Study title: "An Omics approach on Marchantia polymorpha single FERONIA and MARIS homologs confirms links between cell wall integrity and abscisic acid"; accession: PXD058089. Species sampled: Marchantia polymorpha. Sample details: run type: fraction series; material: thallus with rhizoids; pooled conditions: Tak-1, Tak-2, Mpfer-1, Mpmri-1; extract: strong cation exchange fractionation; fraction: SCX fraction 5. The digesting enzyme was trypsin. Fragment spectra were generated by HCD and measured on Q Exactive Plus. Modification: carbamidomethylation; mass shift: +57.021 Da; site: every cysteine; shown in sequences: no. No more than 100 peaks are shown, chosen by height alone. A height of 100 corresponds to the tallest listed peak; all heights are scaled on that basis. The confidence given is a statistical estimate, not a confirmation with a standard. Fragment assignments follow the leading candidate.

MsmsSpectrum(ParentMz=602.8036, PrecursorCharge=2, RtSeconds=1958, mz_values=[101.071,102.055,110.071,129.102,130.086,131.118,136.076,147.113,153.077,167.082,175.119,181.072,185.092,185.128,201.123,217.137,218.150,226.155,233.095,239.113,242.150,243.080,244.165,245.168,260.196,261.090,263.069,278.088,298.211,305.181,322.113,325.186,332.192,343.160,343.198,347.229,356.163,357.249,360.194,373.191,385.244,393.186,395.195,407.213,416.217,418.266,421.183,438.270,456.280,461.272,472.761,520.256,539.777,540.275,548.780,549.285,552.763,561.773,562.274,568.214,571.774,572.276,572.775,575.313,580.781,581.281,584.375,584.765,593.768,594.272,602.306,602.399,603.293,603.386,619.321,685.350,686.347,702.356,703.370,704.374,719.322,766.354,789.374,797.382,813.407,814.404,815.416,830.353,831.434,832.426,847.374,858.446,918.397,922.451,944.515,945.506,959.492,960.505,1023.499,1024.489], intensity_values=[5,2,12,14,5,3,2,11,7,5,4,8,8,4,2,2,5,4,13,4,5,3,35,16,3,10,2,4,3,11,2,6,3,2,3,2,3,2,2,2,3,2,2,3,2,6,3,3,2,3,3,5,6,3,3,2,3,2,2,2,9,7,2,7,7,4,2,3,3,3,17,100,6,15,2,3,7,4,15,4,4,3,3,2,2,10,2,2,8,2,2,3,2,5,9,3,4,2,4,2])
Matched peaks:
147.113 y(1)
260.196 y(2)
347.229 y(3)
461.272 y(4)
575.313 y(5)
703.370 y(6)
831.434 y(7)
416.217 y(7)++
944.515 y(8)
472.761 y(8)++
261.090 b(2)
129.102 y(1)-H2O
130.086 y(1)-NH3
686.347 y(6)-NH3
814.404 y(7)-NH3
407.213 y(7)-H2O++
243.080 b(2)-H2O
356.163 b(3)-H2O
102.055 a(1)
233.095 a(2)
373.191 internal MLQ
101.071 imm(Q)
704.374 y(6) 13C
Sequence: EMLQQNNSLK
ID confidence: 99%
Explained intensity: 24%
Bond coverage: 8 of 9
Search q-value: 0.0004
Precursor neutral mass: 1203.593 Da